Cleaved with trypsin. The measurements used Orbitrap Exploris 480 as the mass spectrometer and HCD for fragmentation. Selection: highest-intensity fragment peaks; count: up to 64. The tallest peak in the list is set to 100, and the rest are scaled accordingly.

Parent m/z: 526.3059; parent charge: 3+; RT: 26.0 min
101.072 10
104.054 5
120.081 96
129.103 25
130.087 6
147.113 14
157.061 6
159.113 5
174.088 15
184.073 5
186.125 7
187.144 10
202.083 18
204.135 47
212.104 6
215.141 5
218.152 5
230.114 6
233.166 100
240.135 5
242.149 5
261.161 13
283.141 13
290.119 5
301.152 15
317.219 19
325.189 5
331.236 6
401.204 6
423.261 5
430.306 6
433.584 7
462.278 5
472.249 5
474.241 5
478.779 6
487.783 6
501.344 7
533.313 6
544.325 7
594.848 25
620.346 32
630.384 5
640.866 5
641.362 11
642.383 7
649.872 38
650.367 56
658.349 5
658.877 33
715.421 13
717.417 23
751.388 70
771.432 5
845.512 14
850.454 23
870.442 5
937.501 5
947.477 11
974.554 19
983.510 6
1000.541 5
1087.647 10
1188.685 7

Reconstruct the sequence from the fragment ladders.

The precursor is at m/z 526.3059, its charge is 3+, and its neutral mass is 1575.896 Da.

y ladder, read from the C-terminal end, beginning with water plus a proton (19.018):
y1 147.113: +128.095 = K
y2 204.135: +57.022 = G
y3 317.219: +113.084 = L/I
y4 430.306: +113.087 = L/I
y5 501.344: +71.038 = A
y6 630.384: +129.040 = E
y7 717.417: +87.033 = S
y8 845.512: +128.095 = K
y9 974.554: +129.042 = E
y10 1087.647: +113.093 = L/I
y11 1188.685: +101.038 = T
From the final y ion to the whole peptide (MH+): 388.22 = residues not identified by this step

Partial sequence: [gap 388.22]TLEKSEALLGK. Any L could be I.

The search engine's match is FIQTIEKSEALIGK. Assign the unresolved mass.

Gap 388.22 -> FIQ (388.211)
Total: 1575.887 Da calculated, 1575.896 Da from the precursor.

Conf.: 99%
Labelled peaks: 101.072 = Q immonium, 120.081 = F immonium, 129.103 = y1-H2O, 130.087 = y1-NH3, 147.113 = y1, 159.113 = y3 2+, 186.125 = y2-H2O, 187.144 = internal-TI-CO, 204.135 = y2, 212.104 = internal-QT-H2O, 215.141 = internal-TI, 230.114 = internal-QT, 233.166 = a2, 242.149 = internal-IQ, 261.161 = b2, 317.219 = y3, 401.204 = internal-SEAL, 423.261 = y8 2+, 430.306 = y4, 478.779 = y9-H2O 2+, 487.783 = y9 2+, 501.344 = y5, 544.325 = y10 2+, 594.848 = y11 2+, 630.384 = y6, 649.872 = y12-H2O 2+, 650.367 = y12-NH3 2+, 658.877 = y12 2+, 715.421 = y13 2+, 717.417 = y7, 845.512 = y8, 974.554 = y9, 1087.647 = y10, 1188.685 = y11
Another precursor seems to contribute: NSVMSAMLAK, charge 2, m/z 526.27; its peaks: 202.083 = b2, 218.152 = y2, 301.152 = b3, 331.236 = y3, 462.278 = y4, 533.313 = y5, 620.346 = y6, 751.388 = y7, 850.454 = y8